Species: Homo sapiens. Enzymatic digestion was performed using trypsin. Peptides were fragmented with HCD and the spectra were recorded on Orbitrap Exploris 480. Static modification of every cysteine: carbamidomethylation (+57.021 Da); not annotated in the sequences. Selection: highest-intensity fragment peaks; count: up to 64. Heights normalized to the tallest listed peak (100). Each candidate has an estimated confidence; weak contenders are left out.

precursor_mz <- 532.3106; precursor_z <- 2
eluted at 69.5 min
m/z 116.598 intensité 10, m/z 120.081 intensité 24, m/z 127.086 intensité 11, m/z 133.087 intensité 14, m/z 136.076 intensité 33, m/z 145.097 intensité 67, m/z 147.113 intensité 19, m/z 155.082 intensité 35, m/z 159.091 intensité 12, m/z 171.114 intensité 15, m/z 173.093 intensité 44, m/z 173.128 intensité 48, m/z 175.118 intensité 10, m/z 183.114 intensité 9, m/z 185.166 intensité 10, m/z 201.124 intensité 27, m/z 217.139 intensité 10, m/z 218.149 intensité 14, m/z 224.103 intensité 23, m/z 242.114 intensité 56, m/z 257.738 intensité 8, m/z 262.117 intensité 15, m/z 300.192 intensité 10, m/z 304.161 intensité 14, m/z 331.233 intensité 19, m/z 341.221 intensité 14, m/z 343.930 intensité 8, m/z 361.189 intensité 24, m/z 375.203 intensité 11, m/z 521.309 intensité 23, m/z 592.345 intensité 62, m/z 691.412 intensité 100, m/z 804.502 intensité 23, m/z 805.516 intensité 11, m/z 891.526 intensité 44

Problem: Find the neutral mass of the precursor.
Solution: By the relation M = (m/z − 1.00728) × 2, M is 1062.607 Da.

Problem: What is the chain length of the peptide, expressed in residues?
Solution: Length: 10 residues.

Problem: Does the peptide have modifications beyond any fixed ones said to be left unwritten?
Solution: Yes - oxidation to kynurenine on W7.

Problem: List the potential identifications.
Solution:
- ATSIVAW[+3.9949]LAK: fairly confident, 90%

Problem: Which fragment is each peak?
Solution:
* 691.412 = y6
* 145.097 = a2
* 592.345 = y5
* 242.114 = b3-H2O
* 173.093 = b2
* 891.526 = y8
* 155.082 = b2-H2O
* 201.124 = y2-NH3
* 361.189 = int. VAW[+3.9949]
* 521.309 = y4
* 804.502 = y7
* 331.233 = y3
* 147.113 = y1
* 171.114 = int. VA
* 262.117 = int. AW[+3.9949]
* 218.149 = y2
* 159.091 = Imm-W
* 375.203 = int. AW[+3.9949]L
* 300.192 = int. SIV

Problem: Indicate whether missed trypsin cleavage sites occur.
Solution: Missed cleavages: none.

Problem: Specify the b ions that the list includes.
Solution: b2.

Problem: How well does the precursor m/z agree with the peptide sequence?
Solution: We calculate m/z 532.3109, so the error is -0.7 ppm.